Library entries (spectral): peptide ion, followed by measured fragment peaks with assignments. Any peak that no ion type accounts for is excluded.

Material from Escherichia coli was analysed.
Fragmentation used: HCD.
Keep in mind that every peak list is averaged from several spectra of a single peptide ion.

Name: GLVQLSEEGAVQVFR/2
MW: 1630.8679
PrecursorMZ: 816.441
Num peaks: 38
101.071 29 imm Q
102.055 10 imm E
120.081 33 imm F
129.066 6 int(GA)
143.118 30 a2
158.093 7 y1-NH3
171.113 43 b2
173.129 18 int(LS-CO)
175.119 56 y1
183.113 9 int(LS-H2O)
185.165 9 int(LV-CO)
187.072 7 int(EG)
199.072 5 int(SE-H2O)
201.124 13 int(LS)
213.160 6 int(LV)
214.155 15 int(QL-CO)
217.082 10 int(SE)
242.150 13 int(QL)
258.109 7 int(EGA)
270.182 27 b3
299.172 14 int(AVQ)
305.162 9 y2-NH3
322.188 15 y2
398.241 10 b4
421.257 11 y3
532.290 7 y4-NH3
549.316 18 y4
648.386 12 y5
672.850 6 y12-H2O^2+
719.423 8 y6
776.443 48 y7
905.485 35 y8
1034.527 30 y9
1103.552 7 y10-H2O
1121.561 100 y10
1234.645 54 y11
1345.678 11 y12-NH3
1362.702 18 y12
Reliability: almost certain, 99%

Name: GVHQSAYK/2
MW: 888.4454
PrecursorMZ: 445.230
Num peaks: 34
72.081 34 imm V
84.045 4 imm Q-NH3
84.081 39 imm K-NH3
101.071 3 imm Q
101.108 2 imm K
110.072 48 imm H
129.102 100 a2
130.087 34 y1-NH3
136.076 28 imm Y
147.113 42 y1
157.097 9 b2
216.098 2 int(QS)
266.125 11 int(HQ)
276.145 14 b3-H2O
287.135 2 int(QSA)
292.166 3 y2-H2O
294.156 12 b3
310.177 10 y2
358.179 2 y6-H2O^2+
367.185 60 y6^2+
381.213 3 y3
416.719 3 y7^2+
422.214 4 b4
424.194 5 int(HQSA)
436.717 5 p-NH3^2+
468.246 10 y4
509.247 2 b5
562.273 5 b6-H2O
578.294 4 y5-H2O
579.279 7 y5-NH3
580.283 8 b6
596.304 11 y5
733.362 9 y6
743.346 3 b7
Reliability: almost certain, 99%